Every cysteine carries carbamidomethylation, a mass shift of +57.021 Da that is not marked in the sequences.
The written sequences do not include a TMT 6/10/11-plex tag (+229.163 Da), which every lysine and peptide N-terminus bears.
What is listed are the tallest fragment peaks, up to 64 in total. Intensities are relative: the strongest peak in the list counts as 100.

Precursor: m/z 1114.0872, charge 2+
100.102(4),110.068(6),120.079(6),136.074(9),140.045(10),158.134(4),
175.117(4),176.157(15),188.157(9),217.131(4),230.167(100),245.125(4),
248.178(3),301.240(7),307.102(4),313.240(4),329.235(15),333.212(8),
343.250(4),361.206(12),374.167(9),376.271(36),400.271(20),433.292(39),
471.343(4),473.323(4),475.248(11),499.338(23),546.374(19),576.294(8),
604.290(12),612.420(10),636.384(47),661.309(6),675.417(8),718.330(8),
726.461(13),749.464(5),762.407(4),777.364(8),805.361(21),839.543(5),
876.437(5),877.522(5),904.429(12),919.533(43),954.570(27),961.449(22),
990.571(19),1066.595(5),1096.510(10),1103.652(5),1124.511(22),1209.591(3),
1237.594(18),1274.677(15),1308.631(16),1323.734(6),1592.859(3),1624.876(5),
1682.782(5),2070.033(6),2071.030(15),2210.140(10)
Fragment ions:
| m/z | ion |
|---|---|
| 376.271 | y1 +K |
| 433.292 | y2 +G |
| 546.374 | y3 +I |
| 675.417 | y4 +E |
| 919.533 | y6 +PF |
| 990.571 | y7 +A |
| 1103.652 | y8 +I |
| 1323.734 | y10 +GY |
| 361.206 | b1 +M |
| 475.248 | b2 +N |
| 604.290 | b3 +E |
| 661.309 | b4 +G |
| 718.330 | b5 +G |
| 805.361 | b6 +S |
| 904.429 | b7 +V |
| 961.449 | b8 +G |
| 1124.511 | b9 +Y |
| 1237.594 | b10 +I |
| 1308.631 | b11 +A |
| 333.212 | a1 |
| 576.294 | a3 |
| 777.364 | a6 |
| 876.437 | a7 |
| 1096.510 | a9 |
| 1209.591 | a10 |
| 217.131 | int. PF-CO |
| 245.125 | int. PF |
| 374.167 | int. PFE |
| 120.079 | F immonium |
| 136.074 | Y immonium |
| 230.167 | intact tag |
Leading candidate: MNEGGSVGYIAPFEIGK
Confidence in the match: confident, 99%
Modified residues: only the fixed ones
Calculated monoisotopic mass: 2226.1760 Da
Mass error: -7.3 ppm
Explained intensity: 62%
Bonds covered: 15 of 16
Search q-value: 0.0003
From protein: 15-oxoprostaglandin 13-reductase (NEMVEDRAFT_v1g165928, A7S3A7)
Location: 59-75

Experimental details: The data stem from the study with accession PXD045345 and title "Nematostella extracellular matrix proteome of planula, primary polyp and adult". Organism of origin: Nematostella vectensis. The sample: material: decellularized mesoglea (extracellular matrix). Enzyme used for proteolysis: trypsin. Spectra from Q Exactive.